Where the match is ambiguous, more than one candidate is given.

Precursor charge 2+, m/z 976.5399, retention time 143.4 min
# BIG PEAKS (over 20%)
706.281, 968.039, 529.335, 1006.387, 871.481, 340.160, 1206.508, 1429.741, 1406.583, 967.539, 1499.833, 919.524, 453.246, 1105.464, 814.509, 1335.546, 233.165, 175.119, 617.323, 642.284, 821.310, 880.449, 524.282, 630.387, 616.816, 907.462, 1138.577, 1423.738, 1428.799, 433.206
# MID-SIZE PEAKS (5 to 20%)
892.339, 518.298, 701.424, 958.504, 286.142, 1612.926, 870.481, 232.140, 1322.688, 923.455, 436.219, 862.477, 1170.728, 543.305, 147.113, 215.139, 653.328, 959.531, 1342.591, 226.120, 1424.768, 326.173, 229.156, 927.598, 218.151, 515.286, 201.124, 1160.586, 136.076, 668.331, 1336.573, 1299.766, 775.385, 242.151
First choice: NPQLAEEDKILATPTLAK
Reliability: confident, 99%
Mods: none | Calculated mass: 1951.0626 Da | Error: +1.4 ppm | Observed mass: 1951.065 Da
Fragment matches: 968.039 p-NH3²⁺ | 529.335 y5 | 340.160 b3 | 967.539 p-H2O²⁺ | 1499.833 y14 | 919.524 y17²⁺ | 453.246 b4 | 814.509 y8 | 617.323 b11-H2O²⁺ | 524.282 b5 | 630.387 y6 | 1138.577 b10 | 1423.738 b13 | 1428.799 y13 | 701.424 y7 | 1612.926 y15 | 1322.688 b12 | 436.219 b4-NH3 | 862.477 y16-NH3²⁺ | 1170.728 y11 | 147.113 y1 | 215.139 internal TL | 653.328 b6 | 226.120 internal PQ | 927.598 y9 | 218.151 y2 | 201.124 y2-NH3 | 668.331 internal PQLAEE | 1299.766 y12 | 242.151 internal QL

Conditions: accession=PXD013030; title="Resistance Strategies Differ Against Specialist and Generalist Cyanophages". Conditions of this sample: organism: Synechococcus; treatment: cyanophage infection. The protease here was trypsin. Which instrument and fragmentation? Q Exactive and HCD.